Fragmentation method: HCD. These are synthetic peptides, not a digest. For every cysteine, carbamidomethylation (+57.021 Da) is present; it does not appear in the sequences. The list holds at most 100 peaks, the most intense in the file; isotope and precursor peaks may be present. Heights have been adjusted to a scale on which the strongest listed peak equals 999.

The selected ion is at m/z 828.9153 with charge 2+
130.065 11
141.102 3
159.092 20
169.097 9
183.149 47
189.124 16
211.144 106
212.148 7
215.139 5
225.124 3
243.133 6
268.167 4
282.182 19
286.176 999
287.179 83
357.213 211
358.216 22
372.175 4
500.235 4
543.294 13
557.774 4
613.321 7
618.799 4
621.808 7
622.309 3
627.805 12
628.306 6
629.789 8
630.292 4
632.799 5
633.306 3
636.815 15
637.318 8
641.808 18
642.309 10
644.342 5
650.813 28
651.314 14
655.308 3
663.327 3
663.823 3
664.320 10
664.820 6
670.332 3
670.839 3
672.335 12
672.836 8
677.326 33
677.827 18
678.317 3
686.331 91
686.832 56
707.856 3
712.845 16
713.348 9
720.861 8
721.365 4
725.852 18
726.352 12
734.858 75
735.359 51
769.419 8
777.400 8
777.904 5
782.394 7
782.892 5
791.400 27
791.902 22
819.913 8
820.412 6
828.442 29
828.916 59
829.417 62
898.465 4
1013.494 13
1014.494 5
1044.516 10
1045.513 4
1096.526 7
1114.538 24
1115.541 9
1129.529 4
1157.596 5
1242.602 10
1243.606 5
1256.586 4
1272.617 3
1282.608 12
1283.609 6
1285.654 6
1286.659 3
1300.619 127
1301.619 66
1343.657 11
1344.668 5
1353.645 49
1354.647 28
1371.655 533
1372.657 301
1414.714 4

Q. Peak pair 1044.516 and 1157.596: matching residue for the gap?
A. Peak-to-peak difference 113.080; matches leucine or isoleucine (L/I), residue mass 113.084.

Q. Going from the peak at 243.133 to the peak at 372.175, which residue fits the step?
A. Peak-to-peak difference 129.042; matches glutamate (E), residue mass 129.043.

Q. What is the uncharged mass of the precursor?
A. Take the m/z, subtract 1.00728, multiply what remains by 2, and you get 1655.816 Da.

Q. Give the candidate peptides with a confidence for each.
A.
1. ELEQLREDTWAPLG, very high

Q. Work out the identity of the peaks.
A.
189.124 y2
286.176 y3
357.213 y4
543.294 y5
644.342 y6
1044.516 y9
1157.596 y10
1285.654 y11
707.856 y12++
243.133 b2
372.175 b3
500.235 b4
613.321 b5
769.419 b6
898.465 b7
1013.494 b8
1114.538 b9
557.774 b9++
1300.619 b10
650.813 b10++
1371.655 b11
686.331 b11++
734.858 b12++
791.400 b13++
268.167 y3-H2O
225.124 b2-H2O
1096.526 b9-H2O
1282.608 b10-H2O
641.808 b10-H2O++
1353.645 b11-H2O
677.326 b11-H2O++
725.852 b12-H2O++
782.394 b13-H2O++
215.139 a2
1272.617 a10
1343.657 a11
819.913 parent-H2O++
828.916 parent++
141.102 int AP-CO
169.097 int AP
183.149 int PL-CO
211.144 int PL
282.182 int APL
159.092 W immonium
212.148 int PL isotope
287.179 y3 isotope
358.216 y4 isotope
642.309 b10-H2O++ isotope
651.314 b10++ isotope
677.827 b11-H2O++ isotope
686.832 b11++ isotope
726.352 b12-H2O++ isotope
735.359 b12++ isotope
782.892 b13-H2O++ isotope
791.902 b13++ isotope
820.412 parent-H2O++ isotope
829.417 parent++ isotope
1014.494 b8 isotope
1045.513 y9 isotope
1115.541 b9 isotope
1283.609 b10-H2O isotope
1286.659 y11 isotope
1301.619 b10 isotope
1344.668 a11 isotope
1354.647 b11-H2O isotope
1372.657 b11 isotope